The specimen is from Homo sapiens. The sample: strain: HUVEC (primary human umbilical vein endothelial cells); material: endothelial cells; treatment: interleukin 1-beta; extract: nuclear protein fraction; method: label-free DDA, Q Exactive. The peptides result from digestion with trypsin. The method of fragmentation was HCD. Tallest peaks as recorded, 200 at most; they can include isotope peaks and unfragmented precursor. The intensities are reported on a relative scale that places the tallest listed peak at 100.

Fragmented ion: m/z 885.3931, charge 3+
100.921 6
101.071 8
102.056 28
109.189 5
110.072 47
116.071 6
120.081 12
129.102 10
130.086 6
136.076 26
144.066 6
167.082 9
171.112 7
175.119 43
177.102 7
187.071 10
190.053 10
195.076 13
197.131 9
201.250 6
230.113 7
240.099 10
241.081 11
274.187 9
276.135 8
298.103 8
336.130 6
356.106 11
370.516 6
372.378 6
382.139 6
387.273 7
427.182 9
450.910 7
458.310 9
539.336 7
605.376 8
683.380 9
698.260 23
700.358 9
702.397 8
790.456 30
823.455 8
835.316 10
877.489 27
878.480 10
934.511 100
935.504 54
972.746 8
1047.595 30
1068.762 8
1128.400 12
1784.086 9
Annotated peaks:
m/z 101.071: a1
m/z 102.056: imm E
m/z 110.072: imm H
m/z 120.081: imm F
m/z 136.076: imm Y
m/z 171.112: int(LG)
m/z 175.119: y1
m/z 187.071: int(GE)
m/z 230.113: a2
m/z 240.099: b2-H2O
m/z 241.081: b2-NH3
m/z 274.187: y2
m/z 276.135: int(QF)
m/z 356.106: b3-NH3
m/z 387.273: y3
m/z 458.310: y4
m/z 605.376: y5
m/z 698.260: b6-H2O
m/z 790.456: y7
m/z 835.316: b7-H2O
m/z 877.489: y8
m/z 934.511: y9
m/z 1047.595: y10
Likeliest peptide: QEDVEDHYEM[Oxidation]GEELGSGQFAIVR
Est. probability: 0.90
Elemental formula: C112H168N30O43S
Mass error: -1.0 ppm
Matched intensity: 63%
Measured neutral mass: 2653.157 Da